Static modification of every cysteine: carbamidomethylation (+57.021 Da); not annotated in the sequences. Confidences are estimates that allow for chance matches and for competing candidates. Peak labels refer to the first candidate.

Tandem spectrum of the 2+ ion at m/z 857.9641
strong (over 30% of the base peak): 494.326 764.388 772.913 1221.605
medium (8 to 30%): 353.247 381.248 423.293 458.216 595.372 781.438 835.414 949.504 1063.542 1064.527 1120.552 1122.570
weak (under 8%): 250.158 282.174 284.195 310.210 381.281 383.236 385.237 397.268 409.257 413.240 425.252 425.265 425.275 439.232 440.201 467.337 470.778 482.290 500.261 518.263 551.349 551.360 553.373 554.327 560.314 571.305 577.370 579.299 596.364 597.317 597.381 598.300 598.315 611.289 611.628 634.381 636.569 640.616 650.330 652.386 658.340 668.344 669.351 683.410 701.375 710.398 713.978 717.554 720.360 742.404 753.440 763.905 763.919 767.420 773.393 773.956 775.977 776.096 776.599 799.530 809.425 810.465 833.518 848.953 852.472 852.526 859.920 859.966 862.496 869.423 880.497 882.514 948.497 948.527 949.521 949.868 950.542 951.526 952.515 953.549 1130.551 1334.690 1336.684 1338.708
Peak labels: 772.913 = y14^2+, 764.388 = y6, 1221.605 = y11, 494.326 = b5, 595.372 = b6, 835.414 = y7, 1120.552 = y10, 381.248 = b4, 1063.542 = y9, 951.526 = b10, 862.496 = b9-H2O, 597.317 = internal PILTGD, 1334.690 = y12, 250.158 = b3-H2O, 767.420 = b8, 439.232 = y3, 425.275 = internal PILT, 848.953 = precursor-H2O^2+, 577.370 = b6-H2O, 634.381 = b7-H2O, 482.290 = internal PILTG, 763.919 = y14-H2O^2+, 948.527 = y8, 652.386 = b7, 880.497 = b9
Best candidate: VAPILTGDLAPLDTYR - 98%
Mass error: -9.6 ppm; Bonds covered: 9 of 15; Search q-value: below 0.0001; Neutral mass: 1713.914 Da; Peptide ends: one end was not made by the enzyme; Residues whose order the peaks leave open: V1-A2, P3-I4, P11-D13, T14-R16

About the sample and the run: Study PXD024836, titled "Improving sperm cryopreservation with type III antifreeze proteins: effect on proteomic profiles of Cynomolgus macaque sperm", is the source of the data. Protein digestion was performed with trypsin. Spectrometer: timsTOF Pro.